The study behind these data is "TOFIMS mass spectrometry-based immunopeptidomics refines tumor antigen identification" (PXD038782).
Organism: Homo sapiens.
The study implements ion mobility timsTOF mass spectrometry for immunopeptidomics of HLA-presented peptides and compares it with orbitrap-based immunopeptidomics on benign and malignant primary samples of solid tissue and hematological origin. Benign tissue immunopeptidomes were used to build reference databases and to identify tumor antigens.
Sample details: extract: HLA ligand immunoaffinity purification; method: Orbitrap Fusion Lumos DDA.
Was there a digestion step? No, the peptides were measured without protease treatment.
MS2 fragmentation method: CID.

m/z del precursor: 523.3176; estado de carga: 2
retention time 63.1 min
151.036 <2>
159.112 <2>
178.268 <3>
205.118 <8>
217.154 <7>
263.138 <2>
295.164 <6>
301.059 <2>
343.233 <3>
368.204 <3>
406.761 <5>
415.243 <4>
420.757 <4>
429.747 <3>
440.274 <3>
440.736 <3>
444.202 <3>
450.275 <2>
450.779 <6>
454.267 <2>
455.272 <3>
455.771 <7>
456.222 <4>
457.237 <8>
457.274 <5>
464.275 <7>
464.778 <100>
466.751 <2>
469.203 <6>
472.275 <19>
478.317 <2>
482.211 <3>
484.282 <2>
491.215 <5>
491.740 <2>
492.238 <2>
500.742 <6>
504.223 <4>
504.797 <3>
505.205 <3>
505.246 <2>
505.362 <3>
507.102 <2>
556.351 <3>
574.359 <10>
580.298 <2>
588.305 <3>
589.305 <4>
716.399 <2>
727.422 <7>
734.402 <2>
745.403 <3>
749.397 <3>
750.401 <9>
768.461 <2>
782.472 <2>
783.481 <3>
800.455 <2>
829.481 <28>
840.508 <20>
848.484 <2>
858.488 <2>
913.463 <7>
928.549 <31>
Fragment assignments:
ion	m/z
y2	217.154
b3	343.233
b7++	415.243
b4-H2O	454.267
b8-H2O++	455.771
b8++	464.778
b4	472.275
y5	574.359
b6	716.399
b7	829.481
b8	928.549
Sequences that fit: {"KITEPFLVV": "high"}
Modified residues: none
Theoretical neutral mass: 1044.6219 Da
Error: -1.2 ppm
Share of listed intensity explained: 51%
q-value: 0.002
From protein: Protein THEMIS2 (THEMIS2, Q5TEJ8)
Observed mass: 1044.621 Da
Order not fixed by the main ion series: K1-T3, P5-F6